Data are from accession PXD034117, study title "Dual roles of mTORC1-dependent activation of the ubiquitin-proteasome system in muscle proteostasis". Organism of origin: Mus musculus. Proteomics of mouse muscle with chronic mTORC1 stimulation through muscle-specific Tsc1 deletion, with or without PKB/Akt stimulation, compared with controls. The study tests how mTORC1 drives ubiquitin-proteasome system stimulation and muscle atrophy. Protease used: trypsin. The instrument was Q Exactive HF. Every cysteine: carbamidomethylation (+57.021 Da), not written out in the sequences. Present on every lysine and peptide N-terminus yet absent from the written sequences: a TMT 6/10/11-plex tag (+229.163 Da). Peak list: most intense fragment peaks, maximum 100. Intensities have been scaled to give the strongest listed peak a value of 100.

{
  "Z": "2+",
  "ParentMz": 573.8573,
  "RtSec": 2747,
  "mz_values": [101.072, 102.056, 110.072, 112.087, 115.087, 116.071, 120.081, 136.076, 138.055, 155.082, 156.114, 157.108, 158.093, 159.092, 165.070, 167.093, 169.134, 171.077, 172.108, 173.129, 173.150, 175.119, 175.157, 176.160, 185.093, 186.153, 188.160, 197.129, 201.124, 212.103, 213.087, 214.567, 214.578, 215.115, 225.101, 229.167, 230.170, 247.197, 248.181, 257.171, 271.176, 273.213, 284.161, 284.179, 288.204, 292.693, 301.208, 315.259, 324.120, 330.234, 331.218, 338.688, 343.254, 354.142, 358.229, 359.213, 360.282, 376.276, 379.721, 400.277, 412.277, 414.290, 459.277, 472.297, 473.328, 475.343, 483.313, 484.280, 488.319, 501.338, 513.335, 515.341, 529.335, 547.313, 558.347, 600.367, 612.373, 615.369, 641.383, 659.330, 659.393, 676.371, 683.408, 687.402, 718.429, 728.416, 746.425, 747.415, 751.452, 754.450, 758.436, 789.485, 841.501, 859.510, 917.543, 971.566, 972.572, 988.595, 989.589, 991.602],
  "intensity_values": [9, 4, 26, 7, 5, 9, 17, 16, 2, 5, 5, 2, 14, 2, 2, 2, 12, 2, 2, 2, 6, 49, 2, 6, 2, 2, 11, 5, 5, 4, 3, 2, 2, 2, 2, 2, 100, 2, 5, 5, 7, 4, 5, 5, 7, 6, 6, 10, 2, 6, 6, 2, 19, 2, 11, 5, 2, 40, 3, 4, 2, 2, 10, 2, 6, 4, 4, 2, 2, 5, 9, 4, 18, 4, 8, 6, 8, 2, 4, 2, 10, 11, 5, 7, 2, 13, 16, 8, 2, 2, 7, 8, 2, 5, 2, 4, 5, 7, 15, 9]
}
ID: QTVTSLLR - firm
Monoisotopic mass: 1145.6971 Da; Mass error: +2.6 ppm; Explained intensity: 39%; Bond coverage: 7 of 7; Source protein: Prothrombin (F2, P19221); Position in protein: 484-491; Protein's organism: Mus musculus; Precursor neutral mass: 1145.700 Da
Interpreted peaks: {"101.07": "imm(Q)", "112.09": "imm(R-NH3)", "157.11": "y(1)-H2O", "158.09": "y(1)-NH3", "175.12": "y(1)", "230.17": "intact tag", "271.18": "y(2)-NH3", "288.20": "y(2)", "330.23": "a(1)", "358.23": "b(1)", "459.28": "b(2)", "488.32": "y(4)", "558.35": "b(3)", "641.38": "b(4)-H2O", "659.39": "b(4)", "718.43": "a(5)", "728.42": "b(5)-H2O", "746.43": "b(5)", "789.49": "y(7)", "841.50": "b(6)-H2O", "859.51": "b(6)"}